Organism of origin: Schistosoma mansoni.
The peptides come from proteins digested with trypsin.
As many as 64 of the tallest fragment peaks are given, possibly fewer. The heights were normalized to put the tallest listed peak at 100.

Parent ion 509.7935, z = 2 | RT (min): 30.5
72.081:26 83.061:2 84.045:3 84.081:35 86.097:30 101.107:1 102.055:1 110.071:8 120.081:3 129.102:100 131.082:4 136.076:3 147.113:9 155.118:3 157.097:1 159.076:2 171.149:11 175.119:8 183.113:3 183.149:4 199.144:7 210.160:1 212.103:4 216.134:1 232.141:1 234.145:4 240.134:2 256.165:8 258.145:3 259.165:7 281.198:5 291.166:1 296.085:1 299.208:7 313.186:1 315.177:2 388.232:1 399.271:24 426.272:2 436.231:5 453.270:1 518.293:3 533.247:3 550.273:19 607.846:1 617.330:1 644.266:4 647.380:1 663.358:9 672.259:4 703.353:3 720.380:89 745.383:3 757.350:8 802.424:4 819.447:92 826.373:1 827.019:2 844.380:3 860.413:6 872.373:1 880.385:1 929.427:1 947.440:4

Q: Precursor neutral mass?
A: Applying (m/z − 1.00728) × 2 yields 1017.572 Da.

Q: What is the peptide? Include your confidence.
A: AKVGINGFGR - firm

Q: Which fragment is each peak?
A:
  129.102 internal-VG-CO
  819.447 y_8
  720.380 y_7
  84.081 immonium K-NH3
  86.097 immonium L/I
  72.081 immonium V
  550.273 y_5
  663.358 y_6
  175.119 y_1
  299.208 b_3
  281.198 b_3-H2O
  436.231 y_4
  802.424 y_8-NH3
  120.081 immonium F
  703.353 y_7-NH3
  183.113 b_2-NH3
  533.247 y_5-NH3
  232.141 y_2
  157.097 internal-VG
  101.107 immonium K

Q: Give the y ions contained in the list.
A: y1, y2, y4, y5, y6, y7 and y8.

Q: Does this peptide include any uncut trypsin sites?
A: 1 (after K2).